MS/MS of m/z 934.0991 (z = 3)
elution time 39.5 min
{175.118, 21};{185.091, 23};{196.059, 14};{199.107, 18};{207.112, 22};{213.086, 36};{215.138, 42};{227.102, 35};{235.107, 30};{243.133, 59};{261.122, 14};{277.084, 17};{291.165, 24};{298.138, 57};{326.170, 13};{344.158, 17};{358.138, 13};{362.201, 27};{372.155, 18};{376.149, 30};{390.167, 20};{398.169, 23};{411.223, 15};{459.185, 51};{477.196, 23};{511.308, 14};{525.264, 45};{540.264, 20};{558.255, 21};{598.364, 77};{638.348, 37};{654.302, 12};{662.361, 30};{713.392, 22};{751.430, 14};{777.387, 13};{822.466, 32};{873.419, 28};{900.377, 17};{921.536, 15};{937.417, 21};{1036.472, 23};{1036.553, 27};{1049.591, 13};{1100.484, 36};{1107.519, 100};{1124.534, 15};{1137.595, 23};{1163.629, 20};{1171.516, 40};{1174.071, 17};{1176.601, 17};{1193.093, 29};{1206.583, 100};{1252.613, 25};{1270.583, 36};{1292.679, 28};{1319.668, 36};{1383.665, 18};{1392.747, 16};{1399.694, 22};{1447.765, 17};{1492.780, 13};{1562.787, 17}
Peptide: IEM(ox)PEALENMDKIVAYC(cam)DGLM(ox)VAR
Probability: 0.85
Modified residues: oxidation on M3, carbamidomethylation on C17 and oxidation on M21
Formula: C118H194N30O40S4
Calculated monoisotopic mass: 2799.2951 Da
Precursor error: -7.0 ppm
Explained intensity: 43%
Backbone bonds with an ion: 10 of 23
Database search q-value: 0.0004
From protein: Pyruvate kinase (Fjoh_1141, A5FKV1)
Organism: Flavobacterium johnsoniae
Precursor neutral mass: 2799.275 Da
Residues the ladder does not order: I1-E2, P4-K12, G19-A23
Marked peaks:
1107.519 y10-CH4SO
1206.583 y11-CH4SO
598.364 y6-CH4SO
243.133 b2
215.138 a2
1171.516 y10
1100.484 y9
1319.668 y12-CH4SO
1270.583 y11
662.361 y6
873.419 y8-CH4SO
713.392 y7-CH4SO
937.417 y8
175.118 y1
390.167 b3
1383.665 y12
372.155 b3-H2O
1562.787 y14-CH4SO
1447.765 y13-CH4SO
326.170 b3-CH4SO
777.387 y7

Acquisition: Species of origin: Flavobacterium johnsoniae UW101. Sample conditions: strain: UW101; material: soluble fraction; extract: SDS-PAGE gel bands, trypsin digest. Peptides were produced with trypsin as the protease. Spectra were acquired on Orbitrap Fusion Lumos.